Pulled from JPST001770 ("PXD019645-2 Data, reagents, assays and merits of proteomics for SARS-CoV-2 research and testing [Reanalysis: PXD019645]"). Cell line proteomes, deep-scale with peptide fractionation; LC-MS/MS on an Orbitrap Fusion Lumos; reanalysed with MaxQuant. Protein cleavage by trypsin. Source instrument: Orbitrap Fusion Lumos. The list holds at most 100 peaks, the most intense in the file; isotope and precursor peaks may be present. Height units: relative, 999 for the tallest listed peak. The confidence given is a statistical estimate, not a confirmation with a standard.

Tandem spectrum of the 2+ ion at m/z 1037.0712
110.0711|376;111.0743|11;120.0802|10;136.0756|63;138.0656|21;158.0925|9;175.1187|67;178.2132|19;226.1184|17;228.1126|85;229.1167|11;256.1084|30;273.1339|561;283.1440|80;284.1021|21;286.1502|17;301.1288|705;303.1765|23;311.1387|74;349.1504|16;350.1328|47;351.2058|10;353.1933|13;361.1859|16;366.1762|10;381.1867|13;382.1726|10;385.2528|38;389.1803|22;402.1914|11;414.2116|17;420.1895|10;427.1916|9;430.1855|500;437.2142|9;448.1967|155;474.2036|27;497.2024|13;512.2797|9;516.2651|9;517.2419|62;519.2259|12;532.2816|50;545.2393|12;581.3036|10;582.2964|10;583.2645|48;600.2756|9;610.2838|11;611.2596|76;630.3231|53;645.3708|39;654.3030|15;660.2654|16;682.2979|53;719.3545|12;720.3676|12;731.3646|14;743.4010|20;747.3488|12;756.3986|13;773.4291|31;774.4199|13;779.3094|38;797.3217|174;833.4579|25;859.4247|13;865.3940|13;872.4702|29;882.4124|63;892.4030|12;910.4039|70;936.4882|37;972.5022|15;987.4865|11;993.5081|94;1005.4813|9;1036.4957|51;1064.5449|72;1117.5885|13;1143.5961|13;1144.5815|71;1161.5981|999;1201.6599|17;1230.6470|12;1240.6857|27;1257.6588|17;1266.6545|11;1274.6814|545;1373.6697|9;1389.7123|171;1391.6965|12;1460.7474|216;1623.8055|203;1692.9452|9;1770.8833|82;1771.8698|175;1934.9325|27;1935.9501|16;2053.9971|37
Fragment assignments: y8 (872.4702); y12 (1240.6857); y16 (1692.9452); b4 (381.1867); b7 (720.3676); b8 (833.4579); b12 (1201.6599); b3-H2O (226.1184); a4 (353.1933); imm H (110.0711); imm H iso1 (111.0743)
Possible sequences:
1) VGSHPELLPSIAPSQNLVSK, low
Apparently also in the isolation window: HYFYADLPAGYQITQQR (2+, m/z 1036.01): y1 (175.1187); b2 (301.1288); y2 (303.1765); b3 (448.1967); y4 (532.2816); b4 (611.2596); y5 (645.3708); b5 (682.2979); y6 (773.4291); b6 (797.3217); b7 (910.4039); y7 (936.4882); y8 (993.5081); y9 (1064.5449); y10 (1161.5981); y11 (1274.6814); y12 (1389.7123); y13 (1460.7474); y14 (1623.8055); y15 (1770.8833)